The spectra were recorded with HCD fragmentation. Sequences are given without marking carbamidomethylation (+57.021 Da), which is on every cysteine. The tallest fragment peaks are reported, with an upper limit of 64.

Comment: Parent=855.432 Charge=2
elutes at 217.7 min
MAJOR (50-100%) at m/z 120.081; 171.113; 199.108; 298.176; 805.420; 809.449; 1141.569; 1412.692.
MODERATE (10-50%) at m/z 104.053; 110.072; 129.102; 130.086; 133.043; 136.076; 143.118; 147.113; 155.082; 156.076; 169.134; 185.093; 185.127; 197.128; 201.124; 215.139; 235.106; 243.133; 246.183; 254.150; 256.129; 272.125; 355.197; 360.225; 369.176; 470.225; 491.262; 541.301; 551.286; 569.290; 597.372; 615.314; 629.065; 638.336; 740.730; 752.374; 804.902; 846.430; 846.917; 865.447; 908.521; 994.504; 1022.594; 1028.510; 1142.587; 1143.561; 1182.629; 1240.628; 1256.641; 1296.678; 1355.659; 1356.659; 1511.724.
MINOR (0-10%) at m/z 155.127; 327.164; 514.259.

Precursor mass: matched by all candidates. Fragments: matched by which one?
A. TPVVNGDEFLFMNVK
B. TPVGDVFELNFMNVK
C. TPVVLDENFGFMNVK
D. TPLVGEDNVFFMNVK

B. Ion types: b and y; matched: 10 for A, 18 for B, 9 for C and 7 for D.

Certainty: 99%
Annotation: 104.053 [immonium M], 120.081 [immonium F], 129.102 [y1-H2O], 130.086 [y1-NH3], 147.113 [y1], 169.134 [int(PV-CO)], 171.113 [a2], 197.128 [int(PV)], 199.108 [b2], 215.139 [int(EL-CO)], 243.133 [int(EL)], 246.183 [y2], 254.150 [int(PVG)], 272.125 [int(VGD)], 298.176 [b3], 355.197 [b4], 360.225 [y3], 369.176 [int(PVGD)], 470.225 [b5], 491.262 [y4], 541.301 [a6], 551.286 [b6-H2O], 569.290 [b6], 615.314 [int(PVGDVF)], 638.336 [y5], 752.374 [y6], 804.902 [y14++], 846.430 [precursor-H2O++], 846.917 [precursor-NH3++], 865.447 [y7], 994.504 [y8], 1141.569 [y9], 1240.628 [y10], 1355.659 [y11], 1356.659 [y11 M+1], 1412.692 [y12]